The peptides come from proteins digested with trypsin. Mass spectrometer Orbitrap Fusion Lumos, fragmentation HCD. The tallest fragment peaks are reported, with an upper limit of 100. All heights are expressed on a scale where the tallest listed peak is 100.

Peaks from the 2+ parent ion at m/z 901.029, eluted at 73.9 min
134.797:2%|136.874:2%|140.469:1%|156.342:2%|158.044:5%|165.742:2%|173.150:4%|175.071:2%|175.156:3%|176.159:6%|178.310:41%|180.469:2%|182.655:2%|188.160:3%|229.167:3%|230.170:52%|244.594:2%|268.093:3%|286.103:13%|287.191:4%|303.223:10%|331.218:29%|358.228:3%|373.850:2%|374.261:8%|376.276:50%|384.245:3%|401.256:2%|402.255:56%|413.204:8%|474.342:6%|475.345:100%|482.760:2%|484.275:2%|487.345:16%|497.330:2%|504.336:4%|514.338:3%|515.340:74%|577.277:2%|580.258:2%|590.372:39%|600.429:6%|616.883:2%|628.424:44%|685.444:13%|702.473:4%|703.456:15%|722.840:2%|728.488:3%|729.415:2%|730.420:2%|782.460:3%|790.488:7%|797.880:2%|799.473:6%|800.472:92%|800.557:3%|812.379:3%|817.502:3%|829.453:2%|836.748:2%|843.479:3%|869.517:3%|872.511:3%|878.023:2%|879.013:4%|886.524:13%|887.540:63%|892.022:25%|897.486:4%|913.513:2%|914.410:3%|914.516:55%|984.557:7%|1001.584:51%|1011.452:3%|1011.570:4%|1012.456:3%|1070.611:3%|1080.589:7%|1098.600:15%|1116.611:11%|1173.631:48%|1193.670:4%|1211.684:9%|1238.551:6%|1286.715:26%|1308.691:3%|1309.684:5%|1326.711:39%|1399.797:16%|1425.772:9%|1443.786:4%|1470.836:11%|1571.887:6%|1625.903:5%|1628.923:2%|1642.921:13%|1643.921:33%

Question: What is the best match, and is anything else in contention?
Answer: [+229.1629]-TALLGDNPSIDVK[+229.1629]
Conf.: near certain

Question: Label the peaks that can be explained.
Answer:
mz,ion
376.276,y1 +K[+229.1629]
475.345,y2 +V
590.372,y3 +D
703.456,y4 +I
790.488,y5 +S
887.540,y6 +P
1001.584,y7 +N
1116.611,y8 +D
1173.631,y9 +G
1286.715,y10 +L
1399.797,y11 +L
1470.836,y12 +A
331.218,b1 +[+229.1629]-T
402.255,b2 +A
515.340,b3 +L
628.424,b4 +L
685.444,b5 +G
800.472,b6 +D
914.516,b7 +N
1011.570,b8 +P
1098.600,b9 +S
1211.684,b10 +I
1326.711,b11 +D
1425.772,b12 +V
984.557,y7-NH3
384.245,b2-H2O
497.330,b3-H2O
782.460,b6-H2O
897.486,b7-NH3
1080.589,b9-H2O
1193.670,b10-H2O
1308.691,b11-H2O
1309.684,b11-NH3
303.223,a1
374.261,a2
487.345,a3
600.429,a4
886.524,a7
1070.611,a9
892.022,precursor-H2O²⁺
413.204,int(PSID)
230.170,whole tag